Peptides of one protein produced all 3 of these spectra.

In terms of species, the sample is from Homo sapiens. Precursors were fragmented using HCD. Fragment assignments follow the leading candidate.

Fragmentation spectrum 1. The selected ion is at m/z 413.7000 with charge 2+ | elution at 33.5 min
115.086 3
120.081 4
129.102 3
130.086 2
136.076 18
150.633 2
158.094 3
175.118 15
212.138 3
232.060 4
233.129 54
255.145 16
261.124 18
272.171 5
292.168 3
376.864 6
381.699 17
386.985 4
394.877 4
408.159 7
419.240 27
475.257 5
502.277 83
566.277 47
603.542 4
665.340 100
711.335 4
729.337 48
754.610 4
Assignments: [(665.340, "y5-64"), (502.277, "y4-64"), (233.129, "a2"), (729.337, "y5"), (566.277, "y4"), (419.240, "y3"), (136.076, "imm(Y)"), (261.124, "b2"), (381.699, "parent-64^2+"), (255.145, "y2-17"), (175.118, "y1"), (408.159, "b3"), (272.171, "y2"), (120.081, "imm(F)"), (158.094, "y1-17")]
Candidate: PYM[+15.9949]FPR
Match confidence: very strong, 99%
Alternative assignments: none close

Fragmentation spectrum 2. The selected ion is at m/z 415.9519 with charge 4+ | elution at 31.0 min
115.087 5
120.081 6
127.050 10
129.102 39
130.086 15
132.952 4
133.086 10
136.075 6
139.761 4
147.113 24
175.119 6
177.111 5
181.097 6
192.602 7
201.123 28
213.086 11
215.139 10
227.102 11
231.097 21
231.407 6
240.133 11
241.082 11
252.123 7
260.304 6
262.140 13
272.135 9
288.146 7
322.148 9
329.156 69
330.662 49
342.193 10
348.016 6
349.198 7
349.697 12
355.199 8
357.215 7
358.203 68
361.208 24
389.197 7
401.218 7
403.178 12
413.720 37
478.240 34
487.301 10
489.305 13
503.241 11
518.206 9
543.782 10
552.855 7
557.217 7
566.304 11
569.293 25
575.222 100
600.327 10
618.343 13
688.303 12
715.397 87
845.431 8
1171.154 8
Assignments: [(575.222, "b5"), (715.397, "y6"), (329.156, "b3"), (358.203, "y6^2+"), (129.102, "y1-18"), (413.720, "y7-18^2+"), (478.240, "y8-18^2+"), (569.293, "internal-PEKVD"), (361.208, "y3"), (147.113, "y1"), (130.086, "y1-17"), (489.305, "y4"), (262.140, "y2"), (618.343, "y5"), (688.303, "b6"), (403.178, "internal-DRM"), (227.102, "internal-EP"), (543.782, "y9^2+"), (600.327, "y5-18"), (272.135, "internal-DR"), (355.199, "internal-PEK"), (288.146, "internal-RM"), (557.217, "b5-18"), (357.215, "internal-EKV"), (349.198, "y6-18^2+")]
Candidate: GDRMDLEEPEKVDK
Match confidence: very strong, 99%
Alternative assignments: none close

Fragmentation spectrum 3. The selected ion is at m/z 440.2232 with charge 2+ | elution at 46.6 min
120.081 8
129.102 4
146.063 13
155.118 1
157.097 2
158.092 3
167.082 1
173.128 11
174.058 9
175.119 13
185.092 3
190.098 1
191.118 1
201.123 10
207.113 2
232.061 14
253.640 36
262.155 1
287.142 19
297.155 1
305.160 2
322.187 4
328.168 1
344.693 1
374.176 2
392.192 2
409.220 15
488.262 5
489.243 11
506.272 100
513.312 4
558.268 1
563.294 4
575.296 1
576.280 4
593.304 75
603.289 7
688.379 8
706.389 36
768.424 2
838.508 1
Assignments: [(506.272, "y4"), (593.304, "y5"), (706.389, "y6"), (253.640, "y4^2+"), (287.142, "b2"), (409.220, "y3"), (175.119, "y1"), (146.063, "a1"), (173.128, "internal-LS-28"), (489.243, "y4-17"), (201.123, "internal-LS"), (174.058, "b1"), (120.081, "imm(F)"), (688.379, "y6-18"), (488.262, "y4-18"), (576.280, "y5-17"), (322.187, "y2"), (185.092, "internal-SP"), (158.092, "y1-17"), (392.192, "y3-17"), (374.176, "b3"), (305.160, "y2-17"), (157.097, "internal-SP-28"), (167.082, "internal-SP-18"), (344.693, "y6-18^2+"), (297.155, "y5^2+"), (575.296, "y5-18")]
Candidate: [+42.0106]-MLSPSFR
Match confidence: very strong, 99%
Alternative assignments: none close

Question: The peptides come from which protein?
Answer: Retinoic acid receptor gamma (RARG, P13631).

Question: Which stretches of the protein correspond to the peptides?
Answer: MLSPSFR (41-47), GDRMDLEEPEKVDK (339-352), PYMFPR (373-378).

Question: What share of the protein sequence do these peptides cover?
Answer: 27 of 454 residues, which is 6%.